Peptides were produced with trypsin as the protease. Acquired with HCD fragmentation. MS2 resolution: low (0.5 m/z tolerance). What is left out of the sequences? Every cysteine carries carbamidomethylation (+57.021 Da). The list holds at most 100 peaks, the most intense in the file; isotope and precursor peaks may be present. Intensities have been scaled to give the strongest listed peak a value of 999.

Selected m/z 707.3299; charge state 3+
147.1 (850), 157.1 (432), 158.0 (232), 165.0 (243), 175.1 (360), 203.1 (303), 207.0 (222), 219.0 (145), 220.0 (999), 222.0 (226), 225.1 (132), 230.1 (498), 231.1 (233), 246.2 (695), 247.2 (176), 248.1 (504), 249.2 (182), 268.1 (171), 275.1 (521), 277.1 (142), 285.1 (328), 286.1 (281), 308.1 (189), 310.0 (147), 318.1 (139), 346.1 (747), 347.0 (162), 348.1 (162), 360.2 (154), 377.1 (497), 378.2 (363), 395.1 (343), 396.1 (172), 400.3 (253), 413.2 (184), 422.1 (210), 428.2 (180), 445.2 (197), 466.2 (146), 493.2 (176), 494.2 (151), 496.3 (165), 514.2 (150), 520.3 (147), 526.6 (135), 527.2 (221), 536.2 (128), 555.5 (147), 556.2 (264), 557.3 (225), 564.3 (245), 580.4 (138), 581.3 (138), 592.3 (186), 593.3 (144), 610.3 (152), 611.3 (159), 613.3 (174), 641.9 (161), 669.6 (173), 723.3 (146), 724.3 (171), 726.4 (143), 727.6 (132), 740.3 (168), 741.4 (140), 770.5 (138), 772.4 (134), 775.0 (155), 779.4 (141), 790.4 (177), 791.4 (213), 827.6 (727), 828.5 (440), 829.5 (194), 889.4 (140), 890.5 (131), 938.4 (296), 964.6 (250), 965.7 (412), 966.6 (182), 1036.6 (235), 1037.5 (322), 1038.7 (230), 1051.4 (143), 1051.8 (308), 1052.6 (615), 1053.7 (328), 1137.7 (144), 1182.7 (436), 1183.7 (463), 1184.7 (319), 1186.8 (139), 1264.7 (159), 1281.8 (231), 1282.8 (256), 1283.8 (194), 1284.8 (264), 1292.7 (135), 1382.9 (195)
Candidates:
1) CSFCNAVVMSHGTLYFVK - very high, 99%
Modified residues: only the fixed ones | Chemical formula: C94H142N24O26S3 | Calculated mass: 2118.9689 Da | Precursor mass error: -0.5 ppm | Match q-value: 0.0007
Annotated peaks: 147.1 y1 | 246.2 y2 | 556.2 y4 | 770.5 y6 | 827.6 y7 | 964.6 y8 | 1182.7 y10 | 1281.8 y11 | 248.1 b2 | 395.1 b3 | 740.3 b6 | 938.4 b8 | 230.1 b2-H2O | 377.1 b3-H2O | 723.3 b6-NH3 | 220.0 a2 | 527.2 a4 | 726.4 b13^2 or y13^2 | 828.5 y7+i